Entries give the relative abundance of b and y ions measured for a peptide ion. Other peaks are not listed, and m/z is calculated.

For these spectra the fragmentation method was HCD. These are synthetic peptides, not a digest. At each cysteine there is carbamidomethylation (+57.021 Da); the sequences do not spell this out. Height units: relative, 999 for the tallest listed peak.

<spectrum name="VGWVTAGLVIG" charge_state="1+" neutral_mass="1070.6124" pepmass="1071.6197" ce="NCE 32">
<x>189.123 288.192 343.176 543.293 614.330 671.351 784.435 883.504</x>
<y>57 35 999 146 293 575 917 303</y>
<assignment>"y2" "y3" "b3" "b5" "b6" "b7" "b8" "b9"</assignment>
</spectrum>

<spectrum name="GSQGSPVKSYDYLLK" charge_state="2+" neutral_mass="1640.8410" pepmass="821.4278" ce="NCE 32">
<x>145.061 147.113 260.197 273.119 330.141 373.281 417.173 514.226 515.284 536.344 553.759 564.819 613.345 635.291 651.371 656.861 685.372 691.833 741.389 749.401 792.917 814.435 828.421 901.467 991.484 1029.562 1106.511 1128.630 1225.683 1269.575 1312.715 1369.736 1382.659 1495.743</x>
<y>75 783 999 151 174 221 197 28 64 569 117 21 282 150 100 143 168 63 169 139 97 137 83 446 72 385 644 86 993 433 118 263 399 152</y>
<assignment>"b2" "y1" "y2" "b3" "b4" "y3" "b5" "b6" "y8(2+)" "y4" "b11(2+)" "y9(2+)" "y10(2+)" "b12(2+)" "y5" "y11(2+)" "y12(2+)" "b13(2+)" "b8" "y13(2+)" "y14(2+)" "y6" "b9" "y7" "b10" "y8" "b11" "y9" "y10" "b12" "y11" "y12" "b13" "b14"</assignment>
</spectrum>

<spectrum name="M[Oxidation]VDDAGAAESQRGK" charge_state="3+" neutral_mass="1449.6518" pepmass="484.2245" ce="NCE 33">
<x>147.113 204.134 244.651 247.111 288.167 352.688 360.235 362.138 388.206 423.725 452.236 477.165 487.754 488.294 545.268 548.202 575.326 602.781 605.224 652.315 676.261 704.369 747.298 775.406 846.443 903.464 974.501 1089.528</x>
<y>45 57 12 144 204 134 86 58 381 222 678 65 601 141 310 16 999 938 91 194 58 810 16 773 190 327 68 17</y>
<assignment>"y1" "y2" "y4(2+)" "b2" "y5(2+)" "y6(2+)" "y3" "b3" "y7(2+)" "y8(2+)" "y9(2+)" "b4" "y10(2+)" "y4" "y11(2+)" "b5" "y5" "y12(2+)" "b6" "y13(2+)" "b7" "y6" "b8" "y7" "y8" "y9" "y10" "y11"</assignment>
</spectrum>

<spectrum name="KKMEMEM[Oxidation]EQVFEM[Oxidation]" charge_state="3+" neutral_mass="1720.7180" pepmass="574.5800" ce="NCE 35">
<x>129.102 166.053 257.197 259.144 295.096 388.238 389.185 442.164 462.703 517.280 527.224 591.254 640.788 648.321 669.291 777.363 1053.441 1181.500 1280.568</x>
<y>405 999 19 3 52 12 8 16 11 20 38 76 36 20 5 24 12 11 6</y>
<assignment>"b2(2+)" "y1" "b2" "b4(2+)" "y2" "b3" "b6(2+)" "y3" "b7(2+)" "b4" "b8(2+)" "b9(2+)" "b10(2+)" "b5" "y5" "b6" "b8" "b9" "b10"</assignment>
</spectrum>

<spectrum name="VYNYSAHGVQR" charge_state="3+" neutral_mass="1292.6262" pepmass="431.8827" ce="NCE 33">
<x>175.119 263.139 298.667 303.178 334.185 377.701 459.267 496.235 516.255 596.326 597.786 667.363 754.395 917.459</x>
<y>999 173 386 152 188 388 589 60 706 640 536 538 919 269</y>
<assignment>"y1" "b2" "y5(2+)" "y2" "y6(2+)" "y7(2+)" "y4" "b9(2+)" "y9(2+)" "y5" "y10(2+)" "y6" "y7" "y8"</assignment>
</spectrum>

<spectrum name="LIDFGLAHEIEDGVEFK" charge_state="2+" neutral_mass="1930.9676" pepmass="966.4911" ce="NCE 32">
<x>147.113 227.175 294.181 342.202 423.224 489.271 522.292 546.292 579.314 601.788 637.307 659.376 693.849 694.341 705.849 722.359 730.413 755.383 795.894 819.904 823.383 853.407 867.472 909.949 936.467 996.515 1065.510 1109.599 1202.569 1238.642 1273.606 1353.668 1386.690 1410.690 1443.711 1509.758 1590.780 1638.801 1705.807 1785.869</x>
<y>376 251 999 504 301 25 41 303 523 166 92 81 54 224 45 117 81 21 261 8 222 223 152 46 240 245 274 125 433 77 300 134 54 134 140 102 33 140 78 16</y>
<assignment>"y1" "b2" "y2" "b3" "y3" "b4" "y4" "b5" "y5" "y10(2+)" "y11(2+)" "b6" "y12(2+)" "y6" "b13(2+)" "y13(2+)" "b7" "b14(2+)" "y14(2+)" "b15(2+)" "y7" "y15(2+)" "b8" "y16(2+)" "y8" "b9" "y9" "b10" "y10" "b11" "y11" "b12" "y12" "b13" "y13" "b14" "y14" "b15" "y15" "b16"</assignment>
</spectrum>

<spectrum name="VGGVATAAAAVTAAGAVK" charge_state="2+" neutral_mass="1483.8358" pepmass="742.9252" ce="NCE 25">
<x>147.113 214.119 246.181 313.187 374.240 384.224 445.277 485.272 516.314 556.309 617.362 627.346 698.383 716.430 769.420 787.467 858.504 868.489 929.541 1000.579 1101.626 1172.663</x>
<y>35 152 19 202 92 206 94 98 84 196 244 107 118 334 130 575 702 42 999 695 805 703</y>
<assignment>"y1" "b3" "y2" "b4" "y4" "b5" "y5" "b6" "y6" "b7" "y7" "b8" "b9" "y8" "b10" "y9" "y10" "b11" "y11" "y12" "y13" "y14"</assignment>
</spectrum>

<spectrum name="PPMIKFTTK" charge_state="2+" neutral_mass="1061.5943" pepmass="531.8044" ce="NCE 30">
<x>147.113 195.113 248.160 326.153 349.208 434.752 439.237 483.278 496.277 567.332 624.372 714.401 737.456 815.448 868.496 916.496 965.549</x>
<y>161 30 78 39 41 55 42 999 91 37 78 13 147 43 137 50 452</y>
<assignment>"y1" "b2" "y2" "b3" "y3" "y7(2+)" "b4" "y8(2+)" "y4" "b5" "y5" "b6" "y6" "b7" "y7" "b8" "y8"</assignment>
</spectrum>

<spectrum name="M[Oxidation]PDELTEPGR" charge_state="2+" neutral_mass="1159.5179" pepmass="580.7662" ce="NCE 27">
<x>175.119 232.140 245.095 280.145 329.193 336.687 360.122 458.236 489.165 507.249 559.283 602.249 672.367 703.297 801.410 832.339 916.437 1013.490</x>
<y>41 33 200 5 999 17 87 311 230 295 900 147 395 38 355 84 440 279</y>
<assignment>"y1" "y2" "b2" "y5(2+)" "y3" "y6(2+)" "b3" "y4" "b4" "y9(2+)" "y5" "b5" "y6" "b6" "y7" "b7" "y8" "y9"</assignment>
</spectrum>

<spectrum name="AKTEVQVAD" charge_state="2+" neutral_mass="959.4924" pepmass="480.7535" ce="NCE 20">
<x>134.045 200.139 205.082 301.187 304.150 329.182 378.716 414.235 430.230 432.209 529.298 531.277 657.357 660.320 756.425 761.368 827.462 889.463</x>
<y>387 148 831 11 181 195 633 533 82 257 282 48 454 6 999 55 297 5</y>
<assignment>"y1" "b2" "y2" "b3" "y3" "b6(2+)" "b7(2+)" "b8(2+)" "b4" "y4" "b5" "y5" "b6" "y6" "b7" "y7" "b8" "y8"</assignment>
</spectrum>

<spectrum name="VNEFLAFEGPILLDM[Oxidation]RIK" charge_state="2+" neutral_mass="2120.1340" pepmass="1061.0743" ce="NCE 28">
<x>147.113 214.119 260.197 343.161 416.298 490.230 557.836 563.333 603.314 674.351 678.360 724.403 759.921 791.444 816.463 821.419 889.997 904.528 950.462 954.519 988.021 1007.483 1011.540 1114.665 1171.687 1217.620 1300.729 1330.704 1443.788 1447.798 1518.835 1558.815 1631.919</x>
<y>22 155 18 365 54 376 14 552 248 310 245 147 218 248 144 210 257 230 280 151 25 112 115 396 999 47 505 56 49 507 385 61 67</y>
<assignment>"y1" "b2" "y2" "b3" "y3" "b4" "y9(2+)" "y4" "b5" "b6" "y5" "y12(2+)" "y13(2+)" "y6" "y14(2+)" "b7" "y15(2+)" "y7" "b8" "y16(2+)" "b17(2+)" "b9" "y17(2+)" "y9" "y10" "b11" "y11" "b12" "b13" "y12" "y13" "b14" "y14"</assignment>
</spectrum>

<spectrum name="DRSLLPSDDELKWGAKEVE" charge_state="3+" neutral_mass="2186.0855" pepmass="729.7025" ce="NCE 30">
<x>148.060 247.129 341.698 472.251 473.753 500.241 504.266 530.295 564.762 575.304 585.336 594.817 632.325 652.330 769.420 778.391 801.886 806.902 818.404 842.420 884.447 906.468 946.499 970.989 999.474 1020.523 1128.517 1241.601 1369.696</x>
<y>376 330 37 142 137 36 45 95 78 66 999 58 225 91 79 215 93 120 499 138 230 282 176 276 281 65 400 311 44</y>
<assignment>"y1" "y2" "b6(2+)" "b4" "y8(2+)" "b9(2+)" "y4" "y9(2+)" "b10(2+)" "y5" "b5" "y10(2+)" "y6" "y11(2+)" "b7" "b13(2+)" "y14(2+)" "b14(2+)" "y7" "b15(2+)" "b8" "b16(2+)" "y8" "b17(2+)" "b9" "b18(2+)" "b10" "b11" "b12"</assignment>
</spectrum>

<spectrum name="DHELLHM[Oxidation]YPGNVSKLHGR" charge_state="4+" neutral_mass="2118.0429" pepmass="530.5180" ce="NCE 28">
<x>175.119 232.140 253.093 369.199 373.185 382.136 446.703 482.283 495.220 504.589 528.234 532.802 608.304 610.378 614.333 622.993 662.293 687.851 697.410 1064.596</x>
<y>166 182 284 250 354 93 297 713 85 98 163 999 151 138 308 257 238 176 166 77</y>
<assignment>"y1" "y2" "b2" "y3" "b6(2+)" "b3" "b7(2+)" "y4" "b4" "y13(3+)" "b8(2+)" "y10(2+)" "b5" "y5" "y11(2+)" "y16(3+)" "b11(2+)" "y12(2+)" "y6" "y10"</assignment>
</spectrum>